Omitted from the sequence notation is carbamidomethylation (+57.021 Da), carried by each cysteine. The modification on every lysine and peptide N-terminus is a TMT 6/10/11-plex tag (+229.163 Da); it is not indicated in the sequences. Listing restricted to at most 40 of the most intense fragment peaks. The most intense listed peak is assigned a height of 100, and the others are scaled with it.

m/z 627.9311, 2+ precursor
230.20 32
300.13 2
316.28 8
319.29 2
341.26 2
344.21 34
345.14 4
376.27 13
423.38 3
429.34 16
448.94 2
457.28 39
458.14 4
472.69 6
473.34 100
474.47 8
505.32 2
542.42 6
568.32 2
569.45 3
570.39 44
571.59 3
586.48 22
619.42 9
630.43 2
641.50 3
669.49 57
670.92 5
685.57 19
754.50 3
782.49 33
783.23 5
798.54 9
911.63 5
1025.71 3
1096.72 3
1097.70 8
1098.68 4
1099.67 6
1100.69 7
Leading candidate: NLIVIPK, 99%
Molecular formula: C54[13C]8H109N11[15N]2O13
Calculated mass: 1253.8477 Da
Cleavages seen: 6 of 6
Precursor neutral mass: 1253.848 Da
Identified fragments:
316.28: a1
344.21: b1
376.27: y1
429.34: a2
457.28: b2
458.14: b2 isotope
473.34: y2
474.47: y2 isotope
542.42: a3
568.32: y3-H2O
569.45: y3-NH3
570.39: b3
586.48: y3
641.50: a4
669.49: b4
685.57: y4
754.50: a5
782.49: b5
798.54: y5
911.63: y6

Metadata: Source organism: Mus musculus. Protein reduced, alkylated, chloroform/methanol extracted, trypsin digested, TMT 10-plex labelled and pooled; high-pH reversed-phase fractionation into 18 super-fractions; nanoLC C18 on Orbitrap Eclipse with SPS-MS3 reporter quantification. The protease used was trypsin. What were the spectra measured on? Orbitrap Eclipse. Low-resolution MS/MS; allow 0.5 m/z on fragment masses.